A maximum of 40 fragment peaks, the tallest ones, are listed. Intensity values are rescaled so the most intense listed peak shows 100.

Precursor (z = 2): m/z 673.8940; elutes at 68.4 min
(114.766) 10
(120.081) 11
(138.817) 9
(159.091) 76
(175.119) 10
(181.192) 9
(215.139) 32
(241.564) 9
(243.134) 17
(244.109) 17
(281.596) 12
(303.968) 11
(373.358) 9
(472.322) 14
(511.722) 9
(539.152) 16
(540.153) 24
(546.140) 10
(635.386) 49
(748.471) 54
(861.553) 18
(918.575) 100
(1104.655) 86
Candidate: IEWGLLYLLAR
Match confidence: 99%
Other candidates: none close
Modified residues: none | Formula: C66H103N15O15 | Theoretical neutral mass: 1345.7758 Da | Mass error: -1.8 ppm | Backbone bonds with an ion: 7 of 10 | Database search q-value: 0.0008
Annotation:
(114.766) 10 "?"
(120.081) 11 "?"
(138.817) 9 "?"
(159.091) 76 "Imm-W"
(175.119) 10 "y1+"
(181.192) 9 "?"
(215.139) 32 "a2+"
(241.564) 9 "?"
(243.134) 17 "b2+"
(244.109) 17 "internal-WG"
(281.596) 12 "?"
(303.968) 11 "?"
(373.358) 9 "?"
(472.322) 14 "y4+"
(511.722) 9 "?"
(539.152) 16 "?"
(540.153) 24 "?"
(546.140) 10 "?"
(635.386) 49 "y5+"
(748.471) 54 "y6+"
(861.553) 18 "y7+"
(918.575) 100 "y8+"
(1104.655) 86 "y9+"

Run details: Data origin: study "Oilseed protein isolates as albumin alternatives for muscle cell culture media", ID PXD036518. Sample conditions: organism: Brassica napus; material: rapeseed protein isolate; extract: alkaline extraction, acid precipitation, soluble at pH 7.2, ultrafiltration 3 kDa. The enzyme used for digestion was trypsin. Setup: Orbitrap Exploris 480, HCD.